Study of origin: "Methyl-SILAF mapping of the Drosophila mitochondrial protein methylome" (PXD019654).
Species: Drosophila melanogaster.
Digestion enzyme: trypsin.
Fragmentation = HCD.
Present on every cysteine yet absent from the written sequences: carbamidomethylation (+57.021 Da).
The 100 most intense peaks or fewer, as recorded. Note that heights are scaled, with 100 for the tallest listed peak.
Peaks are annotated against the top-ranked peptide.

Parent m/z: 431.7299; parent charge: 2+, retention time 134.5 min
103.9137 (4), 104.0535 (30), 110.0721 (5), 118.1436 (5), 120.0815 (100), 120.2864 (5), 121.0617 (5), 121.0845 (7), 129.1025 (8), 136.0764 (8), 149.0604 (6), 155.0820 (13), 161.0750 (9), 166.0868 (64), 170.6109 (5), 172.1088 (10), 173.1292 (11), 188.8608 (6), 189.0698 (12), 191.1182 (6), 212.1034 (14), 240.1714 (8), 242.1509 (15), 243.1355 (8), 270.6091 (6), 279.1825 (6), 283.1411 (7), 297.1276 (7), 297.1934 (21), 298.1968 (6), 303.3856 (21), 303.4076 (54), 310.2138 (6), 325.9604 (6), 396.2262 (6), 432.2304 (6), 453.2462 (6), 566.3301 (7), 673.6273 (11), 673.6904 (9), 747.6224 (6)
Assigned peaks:
166.0868: y1 +F
297.1276: y2 +M
155.0820: b2 +GP
212.1034: b3 +G
396.2262: b5 +IA
566.3301: b7 +LG
161.0750: int GM-CO
189.0698: int GM
242.1509: int GIA
104.0535: Imm-M
120.0815: Imm-F
121.0845: Imm-F 13C
Peptide call: GPGIALGMF
Reliability: very strong
Calculated mass: 861.4419 Da
Error: +3.9 ppm
Matched intensity: 51%
Bonds covered: 5 of 8
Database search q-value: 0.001